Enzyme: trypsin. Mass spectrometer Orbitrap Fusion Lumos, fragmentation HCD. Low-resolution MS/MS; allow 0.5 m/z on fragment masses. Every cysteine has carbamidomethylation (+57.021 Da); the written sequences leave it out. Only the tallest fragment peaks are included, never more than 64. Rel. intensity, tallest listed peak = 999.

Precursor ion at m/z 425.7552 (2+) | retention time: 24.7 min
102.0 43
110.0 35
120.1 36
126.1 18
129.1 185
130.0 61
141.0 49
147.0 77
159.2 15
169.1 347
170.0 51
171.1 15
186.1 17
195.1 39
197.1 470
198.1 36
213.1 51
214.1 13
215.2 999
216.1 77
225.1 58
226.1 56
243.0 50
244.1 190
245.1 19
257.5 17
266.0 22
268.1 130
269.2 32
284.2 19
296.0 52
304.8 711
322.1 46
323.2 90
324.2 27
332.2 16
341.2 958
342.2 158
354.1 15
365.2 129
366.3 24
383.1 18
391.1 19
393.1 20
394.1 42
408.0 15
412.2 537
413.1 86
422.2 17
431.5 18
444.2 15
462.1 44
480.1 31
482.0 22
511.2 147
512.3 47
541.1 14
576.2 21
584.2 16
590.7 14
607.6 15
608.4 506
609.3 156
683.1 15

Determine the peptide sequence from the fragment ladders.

The neutral mass is 849.496 Da for the 2+ precursor at m/z 425.7552.

y series read C-terminus first; origin at water plus a proton (19.018):
y1 147.0: +128.0 = K/Q
y2 244.1: +97.1 = P
y3 341.2: +97.1 = P
y4 412.2: +71.0 = A
y5 511.2: +99.0 = V
y6 608.4: +97.2 = P
Beyond the last y ion, up to the whole peptide (MH+): 242.1 = a gap that could be E + L/I, or K/Q + N

The steps fix [gap 242.1]PVAPP(K/Q), where a mass stands for residues that they leave open.

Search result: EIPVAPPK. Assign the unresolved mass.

EI accounts for the 242.1 gap (calc. 242.127).
Peptide mass: 849.496 Da (calculated).

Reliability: 99%
Peak identities: 147.0: y1+ | 244.1: y2+ | 341.2: y3+ | 412.2: y4+ | 511.2: y5+ | 608.4: y6+ | 304.8: y6++ | 243.0: b2+ | 129.1: y1-H2O+ | 323.2: y3-H2O+ | 225.1: b2-H2O+ | 322.1: b3-H2O+ | 102.0: a1+ | 215.2: a2+ | 413.1: y4+ isotope | 512.3: y5+ isotope | 609.3: y6+ isotope